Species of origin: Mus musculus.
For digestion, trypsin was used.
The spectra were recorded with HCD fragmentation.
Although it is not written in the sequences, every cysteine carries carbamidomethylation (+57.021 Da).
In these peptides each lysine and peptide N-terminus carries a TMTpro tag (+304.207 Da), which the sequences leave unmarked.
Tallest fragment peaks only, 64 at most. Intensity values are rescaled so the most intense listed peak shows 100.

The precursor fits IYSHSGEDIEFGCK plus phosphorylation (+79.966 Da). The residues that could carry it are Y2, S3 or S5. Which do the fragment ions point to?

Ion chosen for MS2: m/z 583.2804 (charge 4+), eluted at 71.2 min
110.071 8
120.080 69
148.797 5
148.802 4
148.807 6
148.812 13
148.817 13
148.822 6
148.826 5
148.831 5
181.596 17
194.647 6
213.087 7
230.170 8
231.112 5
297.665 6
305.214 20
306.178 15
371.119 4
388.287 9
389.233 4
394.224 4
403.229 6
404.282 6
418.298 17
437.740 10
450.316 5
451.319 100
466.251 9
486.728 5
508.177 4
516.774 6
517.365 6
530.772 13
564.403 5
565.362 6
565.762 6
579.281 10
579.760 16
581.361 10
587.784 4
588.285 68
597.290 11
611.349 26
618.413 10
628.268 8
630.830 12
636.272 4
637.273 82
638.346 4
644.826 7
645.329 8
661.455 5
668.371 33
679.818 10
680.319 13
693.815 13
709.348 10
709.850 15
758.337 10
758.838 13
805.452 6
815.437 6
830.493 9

It sits on S5: IYSHS(ph)GEDIEFGCK. b4^2+ at 403.229 and b4 at 805.452: consistent with S5, not with S3. The ion evidence from b4^2+ at 403.229, b2 at 581.361 and b4 at 805.452 matches a modified S5 and not a modification on Y2.

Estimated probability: 90%
Next best: IYS(ph)HSGEDIEFGCK (confidence 10%)
Annotated peaks under the best match: 110.071: imm. H, 120.080: imm. F, 297.665: y2-17^2+, 305.214: tag ion, 306.178: y2^2+, 394.224: b4-18^2+, 403.229: b4^2+, 418.298: b1, 437.740: b5-98^2+, 451.319: y1, 466.251: b6-98^2+, 486.728: b5^2+, 530.772: b7-98^2+, 579.760: b7^2+, 581.361: b2, 588.285: b8-98^2+, 611.349: y2, 628.268: b8-18^2+, 637.273: b8^2+, 644.826: b9-98^2+, 645.329: b9-98^2+ M+1, 668.371: y3, 693.815: b9^2+, 709.348: b10-98^2+, 709.850: b10-98^2+ M+1, 758.337: b10^2+, 758.838: b10^2+ M+1, 805.452: b4, 815.437: y4